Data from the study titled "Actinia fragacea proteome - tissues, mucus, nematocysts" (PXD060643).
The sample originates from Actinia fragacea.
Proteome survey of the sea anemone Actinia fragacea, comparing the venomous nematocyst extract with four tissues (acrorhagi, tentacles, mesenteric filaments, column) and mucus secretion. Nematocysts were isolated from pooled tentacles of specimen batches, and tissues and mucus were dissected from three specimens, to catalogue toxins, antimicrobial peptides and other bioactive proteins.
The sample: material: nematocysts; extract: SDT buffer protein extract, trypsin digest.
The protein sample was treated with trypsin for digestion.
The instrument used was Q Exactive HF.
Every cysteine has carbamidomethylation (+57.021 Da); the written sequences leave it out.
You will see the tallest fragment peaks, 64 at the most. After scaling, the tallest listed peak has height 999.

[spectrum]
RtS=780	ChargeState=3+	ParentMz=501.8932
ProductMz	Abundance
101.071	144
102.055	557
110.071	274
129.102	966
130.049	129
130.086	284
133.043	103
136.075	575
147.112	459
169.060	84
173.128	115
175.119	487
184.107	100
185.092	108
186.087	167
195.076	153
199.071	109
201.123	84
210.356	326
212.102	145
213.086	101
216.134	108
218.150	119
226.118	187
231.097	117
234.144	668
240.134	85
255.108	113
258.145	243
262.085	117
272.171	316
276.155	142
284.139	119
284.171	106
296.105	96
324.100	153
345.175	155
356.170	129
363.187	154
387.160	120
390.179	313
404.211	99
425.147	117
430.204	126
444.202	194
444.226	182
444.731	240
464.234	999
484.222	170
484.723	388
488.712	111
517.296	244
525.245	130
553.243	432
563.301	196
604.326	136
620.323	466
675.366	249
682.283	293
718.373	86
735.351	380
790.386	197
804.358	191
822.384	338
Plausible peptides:
1. KTCYESN(deam)GVTESK, 99%
Chemical formula: C61H98N16O26S | Precursor error: +1.2 ppm | Cleavages seen: 10 of 12 | Protein: Uncharacterized protein LOC116289639 (LOC116289639, A0A6P8HA47) | Residues: 2259-2271 | Neutral mass: 1502.658 Da
Fragment matches:
y4 464.23
y1-H2O 129.10
y2 234.14
immonium Y 136.08
immonium E 102.06
y6 620.32
y1 147.11
b4 553.24
y7 735.35
y8 822.38
b3 390.18
b5 682.28
y1-NH3 130.09
int. GVT 258.15
y5 563.30
y3-H2O 345.18
y3 363.19
int. CY 324.10
a4 525.25
int. TC 262.09
int. TCY 425.15
int. TE 231.10
int. VT-CO 173.13
y2-H2O 216.13
immonium C(cam) 133.04
int. TE-H2O 213.09
int. CY-CO 296.11
int. GVT-H2O 240.13
int. VT 201.12